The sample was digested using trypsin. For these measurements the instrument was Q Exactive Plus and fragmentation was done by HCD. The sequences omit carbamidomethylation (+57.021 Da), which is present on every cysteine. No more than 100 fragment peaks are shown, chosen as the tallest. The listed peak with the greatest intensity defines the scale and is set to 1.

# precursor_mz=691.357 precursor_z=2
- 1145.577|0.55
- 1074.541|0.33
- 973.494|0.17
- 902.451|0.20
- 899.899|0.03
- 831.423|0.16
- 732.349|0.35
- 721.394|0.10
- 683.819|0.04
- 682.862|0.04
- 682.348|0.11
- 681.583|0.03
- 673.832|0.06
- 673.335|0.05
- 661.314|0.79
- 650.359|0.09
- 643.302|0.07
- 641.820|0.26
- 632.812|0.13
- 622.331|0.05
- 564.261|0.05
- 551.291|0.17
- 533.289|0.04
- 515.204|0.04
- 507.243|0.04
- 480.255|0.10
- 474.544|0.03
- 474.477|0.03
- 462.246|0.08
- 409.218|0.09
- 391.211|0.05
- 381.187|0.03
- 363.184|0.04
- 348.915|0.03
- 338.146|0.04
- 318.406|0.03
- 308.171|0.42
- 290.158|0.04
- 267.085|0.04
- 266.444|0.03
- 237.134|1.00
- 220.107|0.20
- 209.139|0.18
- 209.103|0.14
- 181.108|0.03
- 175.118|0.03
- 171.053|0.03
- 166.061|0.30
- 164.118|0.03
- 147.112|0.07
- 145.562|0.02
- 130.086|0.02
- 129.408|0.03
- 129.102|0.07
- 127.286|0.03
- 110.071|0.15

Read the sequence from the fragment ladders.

The precursor m/z of 691.357 at charge 2+ translates to a neutral mass of 1380.699 Da.

Series: y; read from: C-terminus; start: water plus a proton (19.018):
y1 147.112: +128.094 = K
y3 363.184: +216.072 = perhaps D + T, or E + S (order unknown)
y5 507.243: +144.059 = perhaps G + S (order unknown)
y6 564.261: +57.018 = G
y7 661.314: +97.053 = P
y8 732.349: +71.035 = A
y9 831.423: +99.074 = V
y10 902.451: +71.028 = A
y11 973.494: +71.043 = A
y12 1074.541: +101.047 = T
y13 1145.577: +71.036 = A
Subtracting the last y ion from MH+: 236.13 = perhaps H + V (order unknown)

Beginning at a proton (1.007), read the b ions from the N-terminus:
b2 237.134: +236.127 = perhaps H + V (order unknown)
b3 308.171: +71.037 = A
b4 409.218: +101.047 = T
b5 480.255: +71.037 = A
b6 551.291: +71.036 = A
b7 650.359: +99.068 = V
b8 721.394: +71.035 = A

Reading, N- to C-terminus: [236.127 Da]ATAAVAPG[144.059 Da][216.072 Da]K (unresolved stretches are given as masses).

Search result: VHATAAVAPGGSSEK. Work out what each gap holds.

VH weighs 236.127, for the gap of 236.127.
GS weighs 144.053, for the gap of 144.059.
SE weighs 216.075, for the gap of 216.072.
Its calculated mass is 1380.700 Da, and the precursor gives 1380.699.

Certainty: confident
Assigned peaks: H immonium 110.07; y1-H2O 129.10; y1-NH3 130.09; y1 147.11; internal-HA-CO 181.11; internal-HA 209.10; a2 209.14; b2 237.13; b3-H2O 290.16; b3 308.17; y3 363.18; internal-HATA 381.19; b4-H2O 391.21; b4 409.22; b5-H2O 462.25; b5 480.26; y5 507.24; b6 551.29; y6 564.26; y14-H2O++ 632.81; y14++ 641.82; y7-H2O 643.30; b7 650.36; y7 661.31; parent-H2O++ 682.35; b8 721.39; y8 732.35; y9 831.42; y10 902.45; y11 973.49; y12 1074.54; y13 1145.58